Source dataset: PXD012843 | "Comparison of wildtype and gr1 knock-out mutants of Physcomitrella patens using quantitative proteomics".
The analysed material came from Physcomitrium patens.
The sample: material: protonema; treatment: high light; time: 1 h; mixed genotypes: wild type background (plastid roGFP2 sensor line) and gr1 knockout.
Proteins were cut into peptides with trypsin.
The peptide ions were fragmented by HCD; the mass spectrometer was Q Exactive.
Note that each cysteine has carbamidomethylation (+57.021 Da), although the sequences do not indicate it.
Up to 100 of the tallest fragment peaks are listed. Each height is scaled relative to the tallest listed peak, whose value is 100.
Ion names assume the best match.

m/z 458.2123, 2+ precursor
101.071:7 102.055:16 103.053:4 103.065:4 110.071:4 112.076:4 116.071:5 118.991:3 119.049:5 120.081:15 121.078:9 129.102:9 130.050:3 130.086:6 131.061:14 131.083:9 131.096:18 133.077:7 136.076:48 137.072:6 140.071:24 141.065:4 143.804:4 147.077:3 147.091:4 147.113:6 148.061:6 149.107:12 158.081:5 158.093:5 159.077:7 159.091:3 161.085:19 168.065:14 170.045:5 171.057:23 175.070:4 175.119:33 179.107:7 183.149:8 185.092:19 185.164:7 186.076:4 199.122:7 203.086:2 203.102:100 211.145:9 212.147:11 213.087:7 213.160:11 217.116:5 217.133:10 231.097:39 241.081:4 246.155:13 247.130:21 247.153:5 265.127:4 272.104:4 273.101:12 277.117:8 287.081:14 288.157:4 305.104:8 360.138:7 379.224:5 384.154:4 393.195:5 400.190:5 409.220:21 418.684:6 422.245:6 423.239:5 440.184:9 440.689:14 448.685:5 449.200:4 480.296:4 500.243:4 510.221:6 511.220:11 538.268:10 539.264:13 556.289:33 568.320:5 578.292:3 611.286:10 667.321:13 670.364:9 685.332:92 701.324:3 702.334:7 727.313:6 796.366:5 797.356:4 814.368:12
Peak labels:
102.055,imm(E)
120.081,imm(F)
136.076,imm(Y)
158.093,y1-NH3
175.119,y1
203.102,a2
213.087,b2-H2O
231.097,b2
246.155,y2
277.117,int. EF
360.138,b3
409.220,y3
440.184,int. EFY
449.200,precursor-H2O(2+)
511.220,int. EFYA
539.264,y4-NH3
556.289,y4
667.321,y5-H2O
685.332,y5
796.366,y6-H2O
797.356,y6-NH3
814.368,y6
Peptide: TEEFYAR
Conf.: 99%
Formula: C41H58N10O14 | Precursor mass error: -3.7 ppm | Bond coverage: 6 of 6 | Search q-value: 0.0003 | Measured neutral mass: 914.410 Da | Order taken from the database: none